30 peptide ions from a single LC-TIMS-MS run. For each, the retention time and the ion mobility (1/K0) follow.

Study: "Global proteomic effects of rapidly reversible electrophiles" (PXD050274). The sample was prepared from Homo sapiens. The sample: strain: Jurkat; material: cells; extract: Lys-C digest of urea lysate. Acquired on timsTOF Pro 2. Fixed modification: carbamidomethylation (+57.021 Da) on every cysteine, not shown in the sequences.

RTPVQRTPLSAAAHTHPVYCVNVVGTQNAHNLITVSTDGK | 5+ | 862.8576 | 30.5 min | 1.100
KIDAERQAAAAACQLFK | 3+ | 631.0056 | 31.9 min | 0.851
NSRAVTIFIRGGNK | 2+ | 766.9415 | 23.3 min | 1.042
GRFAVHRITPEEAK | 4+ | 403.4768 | 18.5 min | 0.755
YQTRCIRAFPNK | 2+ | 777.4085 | 19.6 min | 1.025
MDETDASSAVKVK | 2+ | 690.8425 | 19.7 min | 0.995
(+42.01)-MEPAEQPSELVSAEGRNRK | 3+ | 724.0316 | 28.2 min | 0.899
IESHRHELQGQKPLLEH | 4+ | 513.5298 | 17.2 min | 0.850
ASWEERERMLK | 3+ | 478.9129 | 21.7 min | 0.750
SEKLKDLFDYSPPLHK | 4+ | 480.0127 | 31.4 min | 0.783
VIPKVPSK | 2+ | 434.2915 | 18.7 min | 0.842
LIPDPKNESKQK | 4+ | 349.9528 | 15.7 min | 0.724
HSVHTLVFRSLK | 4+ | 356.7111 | 22.0 min | 0.718
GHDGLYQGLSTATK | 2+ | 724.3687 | 23.8 min | 0.996
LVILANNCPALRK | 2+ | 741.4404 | 28.2 min | 1.046
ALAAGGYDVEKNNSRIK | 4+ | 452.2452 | 20.4 min | 0.771
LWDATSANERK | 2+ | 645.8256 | 19.9 min | 0.967
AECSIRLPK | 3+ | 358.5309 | 22.2 min | 0.710
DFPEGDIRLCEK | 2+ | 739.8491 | 29.8 min | 1.031
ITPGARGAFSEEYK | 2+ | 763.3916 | 22.7 min | 1.035
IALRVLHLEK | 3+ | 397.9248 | 27.4 min | 0.719
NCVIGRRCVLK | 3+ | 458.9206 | 18.4 min | 0.753
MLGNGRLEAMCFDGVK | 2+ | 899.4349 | 32.6 min | 1.118
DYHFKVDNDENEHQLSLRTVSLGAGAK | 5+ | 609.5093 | 29.5 min | 0.915
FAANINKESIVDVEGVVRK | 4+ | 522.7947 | 31.5 min | 0.836
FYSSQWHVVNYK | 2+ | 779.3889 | 28.8 min | 1.058
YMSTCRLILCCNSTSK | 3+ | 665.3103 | 27.6 min | 0.860
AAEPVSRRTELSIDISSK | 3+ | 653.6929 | 25.2 min | 0.896
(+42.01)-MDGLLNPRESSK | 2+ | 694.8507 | 33.1 min | 1.022
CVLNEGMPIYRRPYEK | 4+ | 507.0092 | 27.1 min | 0.799